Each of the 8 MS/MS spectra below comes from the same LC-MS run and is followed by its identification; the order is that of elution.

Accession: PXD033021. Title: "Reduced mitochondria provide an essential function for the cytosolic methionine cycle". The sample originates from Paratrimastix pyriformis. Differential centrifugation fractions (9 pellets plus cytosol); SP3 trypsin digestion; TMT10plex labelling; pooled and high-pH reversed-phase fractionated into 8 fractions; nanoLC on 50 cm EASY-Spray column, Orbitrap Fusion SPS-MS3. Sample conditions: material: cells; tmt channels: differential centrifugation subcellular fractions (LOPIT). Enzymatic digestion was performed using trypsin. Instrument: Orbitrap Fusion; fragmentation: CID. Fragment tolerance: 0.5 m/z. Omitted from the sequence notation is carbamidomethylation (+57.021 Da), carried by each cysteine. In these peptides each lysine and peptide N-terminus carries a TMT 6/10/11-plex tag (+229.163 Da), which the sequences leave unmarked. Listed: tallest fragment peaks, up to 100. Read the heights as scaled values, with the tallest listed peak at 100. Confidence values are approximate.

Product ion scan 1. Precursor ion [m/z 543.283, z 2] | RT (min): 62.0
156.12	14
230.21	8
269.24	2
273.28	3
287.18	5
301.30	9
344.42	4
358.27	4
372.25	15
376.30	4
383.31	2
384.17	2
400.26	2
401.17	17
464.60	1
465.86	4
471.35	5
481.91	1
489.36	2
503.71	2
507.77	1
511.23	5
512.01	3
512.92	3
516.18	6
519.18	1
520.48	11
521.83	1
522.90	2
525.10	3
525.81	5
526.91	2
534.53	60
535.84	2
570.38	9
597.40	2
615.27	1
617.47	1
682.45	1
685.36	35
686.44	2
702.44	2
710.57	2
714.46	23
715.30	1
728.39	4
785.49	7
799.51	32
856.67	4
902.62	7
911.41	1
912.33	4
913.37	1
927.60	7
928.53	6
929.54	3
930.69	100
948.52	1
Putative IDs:
1) QLVDNMH	99%
Observed mass: 1084.551 Da
Explained peaks:
930.69,b6
534.53,prec-H2O²⁺
685.36,b4
799.51,b5
401.17,y3
156.12,y1
570.38,b3
902.62,a6
516.18,y4
471.35,b2
287.18,y2
728.39,y6
358.27,b1
686.44,b4 isotope
597.40,y5-H2O

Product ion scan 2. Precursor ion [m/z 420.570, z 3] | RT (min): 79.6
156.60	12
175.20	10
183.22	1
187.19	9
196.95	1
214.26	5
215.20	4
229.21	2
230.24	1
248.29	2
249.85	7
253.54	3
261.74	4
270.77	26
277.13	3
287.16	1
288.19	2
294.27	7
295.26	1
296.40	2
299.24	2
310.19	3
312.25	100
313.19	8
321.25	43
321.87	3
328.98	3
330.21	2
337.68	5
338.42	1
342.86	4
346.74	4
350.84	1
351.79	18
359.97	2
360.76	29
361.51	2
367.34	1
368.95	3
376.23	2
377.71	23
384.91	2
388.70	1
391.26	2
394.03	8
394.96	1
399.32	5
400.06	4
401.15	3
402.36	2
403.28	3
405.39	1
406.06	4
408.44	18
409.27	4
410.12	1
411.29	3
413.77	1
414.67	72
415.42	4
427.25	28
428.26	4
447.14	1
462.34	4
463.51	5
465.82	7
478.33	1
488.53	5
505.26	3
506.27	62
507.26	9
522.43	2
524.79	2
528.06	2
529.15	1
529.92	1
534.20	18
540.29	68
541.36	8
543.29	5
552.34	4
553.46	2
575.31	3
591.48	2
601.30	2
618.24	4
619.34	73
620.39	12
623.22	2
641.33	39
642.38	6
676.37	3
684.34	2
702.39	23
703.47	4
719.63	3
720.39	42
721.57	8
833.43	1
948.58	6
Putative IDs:
1) FQ(deam)ITIDHR	95%
Observed mass: 1258.688 Da
Explained peaks:
312.25,y2
619.34,b3
414.67,prec-H2O³⁺
540.29,y4
506.27,b2
321.25,y5²⁺
720.39,b4
641.33,y5
360.76,b4²⁺
427.25,y3
270.77,y4²⁺
702.39,b4-H2O
377.71,y6²⁺
351.79,b4-H2O²⁺
408.44,b5-H2O²⁺
534.20,b7-H2O²⁺
620.39,b3 isotope
156.60,y2²⁺
175.20,y1
507.26,b2 isotope
721.57,b4 isotope
541.36,y4 isotope
642.38,y5 isotope
948.58,b6
543.29,b7²⁺
428.26,y3 isotope
703.47,b4-H2O isotope

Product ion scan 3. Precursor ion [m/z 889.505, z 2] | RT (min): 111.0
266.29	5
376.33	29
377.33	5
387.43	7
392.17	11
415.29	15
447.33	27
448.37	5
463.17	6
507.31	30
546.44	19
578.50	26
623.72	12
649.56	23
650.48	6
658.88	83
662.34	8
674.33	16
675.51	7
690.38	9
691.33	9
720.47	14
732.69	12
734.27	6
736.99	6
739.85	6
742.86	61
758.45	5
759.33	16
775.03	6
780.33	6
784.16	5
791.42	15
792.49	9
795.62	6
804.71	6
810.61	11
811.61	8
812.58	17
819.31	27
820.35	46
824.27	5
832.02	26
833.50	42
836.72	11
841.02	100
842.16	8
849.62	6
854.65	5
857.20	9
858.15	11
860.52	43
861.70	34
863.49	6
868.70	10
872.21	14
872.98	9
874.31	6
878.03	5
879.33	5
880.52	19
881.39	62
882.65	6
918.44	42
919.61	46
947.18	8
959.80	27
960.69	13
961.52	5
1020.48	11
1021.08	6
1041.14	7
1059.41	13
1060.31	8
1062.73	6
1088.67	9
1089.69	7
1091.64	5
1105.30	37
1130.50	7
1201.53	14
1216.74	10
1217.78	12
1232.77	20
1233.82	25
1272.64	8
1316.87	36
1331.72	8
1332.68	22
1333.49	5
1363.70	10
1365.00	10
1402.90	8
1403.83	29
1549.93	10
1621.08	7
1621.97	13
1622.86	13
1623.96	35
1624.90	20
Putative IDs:
1) GQFQEVWQVAK	99%
Observed mass: 1776.995 Da
Explained peaks:
881.39,prec-NH3²⁺
860.52,y5
918.44,b6
376.33,y1
447.33,y2
819.31,b5
1232.77,b8
880.52,prec-H2O²⁺
546.44,y3
674.33,y4
791.42,a5
415.29,b2
1363.70,y9
1216.74,y8
1088.67,y7
690.38,b4
1331.72,b9
662.34,a4
1089.69,y7 isotope
675.51,y4 isotope
448.37,y2 isotope
377.33,y1 isotope

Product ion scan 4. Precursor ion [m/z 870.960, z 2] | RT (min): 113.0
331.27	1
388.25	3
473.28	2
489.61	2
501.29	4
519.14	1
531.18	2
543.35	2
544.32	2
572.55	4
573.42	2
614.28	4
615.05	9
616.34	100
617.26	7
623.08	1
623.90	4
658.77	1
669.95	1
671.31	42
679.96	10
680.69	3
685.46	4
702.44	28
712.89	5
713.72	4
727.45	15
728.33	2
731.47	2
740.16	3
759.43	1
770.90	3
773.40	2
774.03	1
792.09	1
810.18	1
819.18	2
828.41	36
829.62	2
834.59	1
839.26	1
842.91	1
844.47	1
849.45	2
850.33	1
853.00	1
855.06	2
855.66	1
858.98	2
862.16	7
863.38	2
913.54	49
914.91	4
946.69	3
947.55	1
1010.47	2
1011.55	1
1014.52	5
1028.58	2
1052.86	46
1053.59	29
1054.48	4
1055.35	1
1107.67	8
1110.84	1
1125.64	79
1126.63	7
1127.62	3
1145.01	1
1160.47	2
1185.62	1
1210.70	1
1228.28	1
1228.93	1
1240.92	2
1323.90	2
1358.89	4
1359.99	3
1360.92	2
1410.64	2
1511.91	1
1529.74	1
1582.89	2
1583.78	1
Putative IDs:
1) TGIDPN(deam)GEPVIGWR	99%
Observed mass: 1739.905 Da
Explained peaks:
616.34,b4
1125.64,y10
913.54,y8
828.41,b6
727.45,y6
1107.67,y10-H2O
1126.63,y10 isotope
862.16,prec-H2O²⁺
617.26,b4 isotope
1014.52,b8
501.29,b3
685.46,a5
388.25,b2
1010.47,y9-H2O
473.28,a3
1028.58,y9
728.33,y6 isotope

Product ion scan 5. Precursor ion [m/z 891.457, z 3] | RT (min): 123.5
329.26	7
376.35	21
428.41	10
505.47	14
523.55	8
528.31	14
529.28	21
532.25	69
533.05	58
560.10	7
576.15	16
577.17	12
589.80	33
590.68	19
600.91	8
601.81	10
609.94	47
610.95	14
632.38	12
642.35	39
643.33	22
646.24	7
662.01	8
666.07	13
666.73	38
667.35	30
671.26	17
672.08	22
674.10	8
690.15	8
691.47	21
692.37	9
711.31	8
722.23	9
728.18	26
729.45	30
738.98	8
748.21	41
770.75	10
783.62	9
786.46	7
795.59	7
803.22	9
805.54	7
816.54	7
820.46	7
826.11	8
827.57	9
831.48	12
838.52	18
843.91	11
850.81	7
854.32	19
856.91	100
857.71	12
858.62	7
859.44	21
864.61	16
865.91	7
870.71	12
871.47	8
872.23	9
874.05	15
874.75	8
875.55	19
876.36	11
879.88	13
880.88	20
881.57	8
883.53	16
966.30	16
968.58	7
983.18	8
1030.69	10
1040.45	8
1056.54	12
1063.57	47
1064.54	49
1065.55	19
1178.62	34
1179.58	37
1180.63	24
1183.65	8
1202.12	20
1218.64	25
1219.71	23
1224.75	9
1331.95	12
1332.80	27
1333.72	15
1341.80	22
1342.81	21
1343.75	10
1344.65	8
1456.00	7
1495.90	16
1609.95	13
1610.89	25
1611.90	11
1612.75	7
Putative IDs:
1) VVTISGPDGYIYDPAGM(ox)N(deam)AEK	95%
Observed mass: 2671.349 Da
Explained peaks:
532.25,y8²⁺
609.94,b10²⁺
1063.57,y8
748.21,b12²⁺
642.35,b4
666.73,b11²⁺
1178.62,y9
589.80,y9²⁺
729.45,b5
728.18,y11²⁺
1218.64,b10
1219.71,b10 isotope
1341.80,y10
691.47,y4
1342.81,y10 isotope
376.35,y1
529.28,b3
854.32,b14²⁺
838.52,y5
671.26,y10²⁺
883.53,b7
505.47,y2
1609.95,b13
1331.95,b11
428.41,b2
692.37,y4 isotope
600.91,b10-H2O²⁺
738.98,b12-H2O²⁺
820.46,y5-H2O
786.46,b6
805.54,b13²⁺
329.26,b1

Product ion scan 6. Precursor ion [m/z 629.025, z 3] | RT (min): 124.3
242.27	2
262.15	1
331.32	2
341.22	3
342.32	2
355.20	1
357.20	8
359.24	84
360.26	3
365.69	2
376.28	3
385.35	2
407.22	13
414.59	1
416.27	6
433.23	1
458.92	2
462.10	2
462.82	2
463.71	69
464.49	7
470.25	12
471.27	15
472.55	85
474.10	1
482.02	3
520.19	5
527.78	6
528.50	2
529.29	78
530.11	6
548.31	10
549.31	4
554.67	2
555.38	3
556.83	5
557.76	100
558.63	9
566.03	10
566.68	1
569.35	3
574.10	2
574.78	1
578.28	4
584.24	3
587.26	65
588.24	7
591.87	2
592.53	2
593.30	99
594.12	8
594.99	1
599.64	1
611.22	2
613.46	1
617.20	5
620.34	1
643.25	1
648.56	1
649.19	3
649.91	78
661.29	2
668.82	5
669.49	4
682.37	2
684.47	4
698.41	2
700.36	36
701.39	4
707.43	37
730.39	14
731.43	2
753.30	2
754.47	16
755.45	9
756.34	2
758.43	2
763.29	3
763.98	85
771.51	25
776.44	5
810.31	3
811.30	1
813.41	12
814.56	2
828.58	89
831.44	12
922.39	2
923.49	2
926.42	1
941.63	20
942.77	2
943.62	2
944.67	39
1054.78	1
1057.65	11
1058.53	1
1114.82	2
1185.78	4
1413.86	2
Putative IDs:
1) TQN(deam)GVTIIGAIDLPSR	90%
2) TQ(deam)NGVTIIGAIDLPSR	10%
Observed mass: 1884.053 Da
Explained peaks (first sequence):
557.76,b9²⁺
593.30,b10²⁺
828.58,y8
763.98,b13²⁺
359.24,y3
649.91,b11²⁺
529.29,b8²⁺
587.26,y5
944.67,b7
707.43,b12²⁺
700.36,y6
771.51,y7
941.63,y9
754.47,y7-NH3
471.27,y9²⁺
730.39,b5
813.41,b6-H2O
831.44,b6
1057.65,b8
755.45,y7-NH3 isotope
588.24,y5 isotope
527.78,y10²⁺
701.39,y6 isotope
1185.78,b10
360.26,y3 isotope
341.22,y3-H2O
682.37,y6-H2O
942.77,y9 isotope
698.41,b12-H2O²⁺
1413.86,b12
814.56,b6-H2O isotope
731.43,b5 isotope
1058.53,b8 isotope

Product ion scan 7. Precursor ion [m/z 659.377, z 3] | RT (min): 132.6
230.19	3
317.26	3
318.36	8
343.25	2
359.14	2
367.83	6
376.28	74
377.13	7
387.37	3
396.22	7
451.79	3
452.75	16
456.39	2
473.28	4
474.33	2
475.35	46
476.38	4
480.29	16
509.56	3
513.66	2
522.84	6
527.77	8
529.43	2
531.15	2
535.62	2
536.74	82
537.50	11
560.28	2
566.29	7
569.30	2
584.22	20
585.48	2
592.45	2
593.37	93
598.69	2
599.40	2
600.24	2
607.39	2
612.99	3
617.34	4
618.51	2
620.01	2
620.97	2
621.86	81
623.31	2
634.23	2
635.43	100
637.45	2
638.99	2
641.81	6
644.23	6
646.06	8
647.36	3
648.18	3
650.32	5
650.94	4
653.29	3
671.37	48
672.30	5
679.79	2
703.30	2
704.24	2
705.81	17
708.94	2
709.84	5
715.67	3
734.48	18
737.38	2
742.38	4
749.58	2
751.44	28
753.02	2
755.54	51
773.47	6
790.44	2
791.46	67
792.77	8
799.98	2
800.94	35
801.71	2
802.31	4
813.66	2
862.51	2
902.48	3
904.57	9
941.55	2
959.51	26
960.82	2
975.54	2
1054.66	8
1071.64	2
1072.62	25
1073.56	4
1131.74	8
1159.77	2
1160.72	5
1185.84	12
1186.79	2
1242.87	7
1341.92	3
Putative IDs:
1) SVDLEQ(deam)GILGVCVK	99%
Observed mass: 1975.109 Da
Explained peaks:
635.43,y3
593.37,b9²⁺
536.74,b8²⁺
621.86,b10²⁺
376.28,y1
791.46,y5
671.37,b11²⁺
475.35,y2
800.94,b13²⁺
751.44,b12²⁺
959.51,b7
1072.62,b8
584.22,b9-H2O²⁺
734.48,y4
480.29,b7²⁺
452.75,y6²⁺
1185.84,b9
904.57,y6
1054.66,b8-H2O
377.13,y1 isotope
617.34,y3-H2O
1073.56,b8 isotope
476.38,y2 isotope
317.26,b1
902.48,b6
509.56,y7²⁺
618.51,y3-H2O isotope
1186.79,b9 isotope

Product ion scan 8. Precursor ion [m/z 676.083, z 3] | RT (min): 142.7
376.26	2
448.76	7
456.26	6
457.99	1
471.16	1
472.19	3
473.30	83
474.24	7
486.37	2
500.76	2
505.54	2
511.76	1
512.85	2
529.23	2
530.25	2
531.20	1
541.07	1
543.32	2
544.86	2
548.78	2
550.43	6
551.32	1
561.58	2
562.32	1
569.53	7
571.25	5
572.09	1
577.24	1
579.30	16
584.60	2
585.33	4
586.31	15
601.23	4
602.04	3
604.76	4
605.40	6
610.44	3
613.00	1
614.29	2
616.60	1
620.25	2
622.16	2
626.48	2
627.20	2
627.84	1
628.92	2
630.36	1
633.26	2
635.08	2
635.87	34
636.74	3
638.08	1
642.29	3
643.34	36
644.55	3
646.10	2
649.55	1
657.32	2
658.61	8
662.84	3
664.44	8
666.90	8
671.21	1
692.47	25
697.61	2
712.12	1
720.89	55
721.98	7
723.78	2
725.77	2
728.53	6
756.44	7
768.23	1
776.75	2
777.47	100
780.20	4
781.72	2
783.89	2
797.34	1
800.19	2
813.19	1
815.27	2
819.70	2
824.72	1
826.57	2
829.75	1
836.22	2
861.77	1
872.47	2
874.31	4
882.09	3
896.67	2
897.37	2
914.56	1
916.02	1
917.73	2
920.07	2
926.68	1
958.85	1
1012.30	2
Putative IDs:
1) AATLAASVGEGILGLPK	99%
Observed mass: 2025.227 Da
Explained peaks:
777.47,y14²⁺ or b15²⁺
473.30,y2
720.89,y13²⁺ or b14²⁺
643.34,y4
635.87,b12²⁺
692.47,b13²⁺
579.30,b11²⁺
586.31,y3 or b4
474.24,y2 isotope
756.44,y5
728.53,b6
376.26,y1
657.32,b5